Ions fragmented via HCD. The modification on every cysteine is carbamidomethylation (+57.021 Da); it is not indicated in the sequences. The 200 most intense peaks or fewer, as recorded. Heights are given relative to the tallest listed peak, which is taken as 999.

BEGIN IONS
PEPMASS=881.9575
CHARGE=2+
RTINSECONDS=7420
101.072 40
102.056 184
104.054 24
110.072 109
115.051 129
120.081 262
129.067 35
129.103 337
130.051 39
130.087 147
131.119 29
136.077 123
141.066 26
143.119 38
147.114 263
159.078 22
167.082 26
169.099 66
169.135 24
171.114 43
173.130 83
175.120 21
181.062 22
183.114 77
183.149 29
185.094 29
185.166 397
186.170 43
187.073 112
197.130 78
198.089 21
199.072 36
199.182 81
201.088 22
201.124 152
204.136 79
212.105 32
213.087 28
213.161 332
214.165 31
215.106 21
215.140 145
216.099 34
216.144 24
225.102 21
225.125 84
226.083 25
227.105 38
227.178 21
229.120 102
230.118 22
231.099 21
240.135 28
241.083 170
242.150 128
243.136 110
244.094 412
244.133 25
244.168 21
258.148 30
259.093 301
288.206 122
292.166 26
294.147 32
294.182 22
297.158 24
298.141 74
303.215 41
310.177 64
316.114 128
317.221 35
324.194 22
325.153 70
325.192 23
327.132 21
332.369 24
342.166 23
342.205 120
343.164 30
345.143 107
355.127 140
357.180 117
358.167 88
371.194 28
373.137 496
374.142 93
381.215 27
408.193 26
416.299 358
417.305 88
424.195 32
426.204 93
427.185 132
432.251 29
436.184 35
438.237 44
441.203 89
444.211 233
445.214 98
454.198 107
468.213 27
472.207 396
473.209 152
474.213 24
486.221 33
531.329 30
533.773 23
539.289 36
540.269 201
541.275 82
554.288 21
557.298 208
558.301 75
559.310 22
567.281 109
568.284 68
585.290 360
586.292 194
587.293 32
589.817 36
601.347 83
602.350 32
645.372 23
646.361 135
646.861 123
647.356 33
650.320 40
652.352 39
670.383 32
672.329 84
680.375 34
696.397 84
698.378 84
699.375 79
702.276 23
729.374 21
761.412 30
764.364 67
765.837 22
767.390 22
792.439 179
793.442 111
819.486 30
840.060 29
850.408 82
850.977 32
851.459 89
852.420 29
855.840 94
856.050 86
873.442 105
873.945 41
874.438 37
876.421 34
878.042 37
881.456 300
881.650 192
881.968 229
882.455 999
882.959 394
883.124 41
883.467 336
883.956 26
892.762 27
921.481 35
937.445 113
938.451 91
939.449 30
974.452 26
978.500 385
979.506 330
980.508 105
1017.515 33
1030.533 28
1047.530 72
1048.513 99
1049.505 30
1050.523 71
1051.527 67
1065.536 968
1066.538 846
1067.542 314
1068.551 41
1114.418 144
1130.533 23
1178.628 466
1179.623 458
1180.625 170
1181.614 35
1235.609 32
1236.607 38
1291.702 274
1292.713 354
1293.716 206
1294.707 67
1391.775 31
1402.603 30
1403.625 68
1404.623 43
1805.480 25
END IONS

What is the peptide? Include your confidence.
GGEEVLISGEFNDLRK
How sure: almost certain, 99%

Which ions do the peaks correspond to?
147.114 y1+, 303.215 y2+, 416.299 y3+, 531.329 y4+, 645.372 y5+, 792.439 y6+, 921.481 y7+, 978.500 y8+, 1065.536 y9+, 1178.628 y10+, 589.817 y10++, 1291.702 y11+, 646.361 y11++, 115.051 b2+, 244.094 b3+, 373.137 b4+, 472.207 b5+, 585.290 b6+, 698.378 b7+, 129.103 y1-H2O+, 130.087 y1-NH3+, 1047.530 y9-H2O+, 1048.513 y9-NH3+, 226.083 b3-H2O+, 355.127 b4-H2O+, 454.198 b5-H2O+, 567.281 b6-H2O+, 767.390 b8-H2O+, 216.099 a3+, 345.143 a4+, 444.211 a5+, 557.298 a6+, 670.383 a7+, 873.442 prec-NH3++, 159.078 internal-GE-CO, 173.130 internal-IS-CO, 183.114 internal-IS-H2O, 185.166 internal-VL-CO, 187.073 internal-GE, 199.182 internal-LI-CO, 201.124 internal-IS, 213.161 internal-VL, 227.178 internal-LI, 229.120 internal-EV, 231.099 internal-EE-CO, 240.135 internal-ISG-H2O, 241.083 internal-EE-H2O, 258.148 internal-ISG, 259.093 internal-EE, 316.114 internal-GEE, 324.194 internal-EVL-H2O, 342.205 internal-EVL, 343.164 internal-NDL, 102.056 imm(E), 120.081 imm(F), 186.170 internal-VL-CO iso1, 214.165 internal-VL iso1, 374.142 b4+ iso1, 417.305 y3+ iso1, 445.214 a5+ iso1, 473.209 b5+ iso1, 474.213 b5+ iso2, 558.301 a6+ iso1, 568.284 b6-H2O+ iso1, 586.292 b6+ iso1, 587.293 b6+ iso2, 646.861 y11++ iso1, 793.442 y6+ iso1, 873.945 prec-NH3++ iso1, 979.506 y8+ iso1, 980.508 y8+ iso2, 1066.538 y9+ iso1, 1067.542 y9+ iso2, 1068.551 y9+ iso3, 1179.623 y10+ iso1, 1180.625 y10+ iso2, 1292.713 y11+ iso1, 1293.716 y11+ iso2

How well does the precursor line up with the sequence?
Calculated m/z: 881.9521; error: +6.1 ppm.

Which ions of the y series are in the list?
y1, y2, y3, y4, y5, y6, y7, y8, y9, y10 and y11.